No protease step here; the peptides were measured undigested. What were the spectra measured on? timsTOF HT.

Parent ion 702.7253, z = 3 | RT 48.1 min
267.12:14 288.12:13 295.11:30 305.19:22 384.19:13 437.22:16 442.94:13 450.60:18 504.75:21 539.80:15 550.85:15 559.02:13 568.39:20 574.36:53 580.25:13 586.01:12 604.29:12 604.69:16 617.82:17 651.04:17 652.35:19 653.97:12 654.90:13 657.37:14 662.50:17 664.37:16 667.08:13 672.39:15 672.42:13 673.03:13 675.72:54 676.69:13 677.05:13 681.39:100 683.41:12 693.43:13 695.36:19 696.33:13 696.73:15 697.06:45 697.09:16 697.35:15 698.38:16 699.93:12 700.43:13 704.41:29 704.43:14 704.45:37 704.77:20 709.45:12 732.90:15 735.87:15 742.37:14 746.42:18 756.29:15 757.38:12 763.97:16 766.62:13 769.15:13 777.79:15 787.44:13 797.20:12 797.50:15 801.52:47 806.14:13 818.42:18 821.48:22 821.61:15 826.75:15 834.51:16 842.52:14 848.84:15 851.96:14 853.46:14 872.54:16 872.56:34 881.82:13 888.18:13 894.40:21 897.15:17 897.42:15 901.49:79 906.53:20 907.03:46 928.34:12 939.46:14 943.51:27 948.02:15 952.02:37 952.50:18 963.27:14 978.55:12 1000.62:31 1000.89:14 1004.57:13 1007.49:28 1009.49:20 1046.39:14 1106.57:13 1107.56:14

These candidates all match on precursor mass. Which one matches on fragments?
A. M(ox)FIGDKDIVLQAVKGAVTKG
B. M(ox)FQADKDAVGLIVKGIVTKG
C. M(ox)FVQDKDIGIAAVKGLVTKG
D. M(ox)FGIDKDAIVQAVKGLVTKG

Choice D, M(ox)FGIDKDAIVQAVKGLVTKG. b and y ions matched: 10 for A, 9 for B, 10 for C and 18 for D.

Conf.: 0.99
Ion assignments: 267.12: a2 | 295.11: b2 | 305.19: y3 | 574.36: y6 | 580.25: b5 | 604.69: y18(3+) | 617.82: b11(2+) | 681.39: prec-CH4SO(3+) | 696.73: prec-H2O(3+) | 697.06: prec-NH3(3+) | 699.93: y14(2+) | 700.43: y14(2+) isotope | 763.97: y15(2+) | 801.52: y8 | 821.48: y16(2+) | 851.96: b16(2+) | 872.56: y9 | 894.40: b8 | 901.49: b17(2+) | 906.53: y18(2+) | 943.51: b18-NH3(2+) | 952.02: b18(2+) | 1000.62: y10 | 1007.49: b9 | 1106.57: b10 | 1107.56: b10 isotope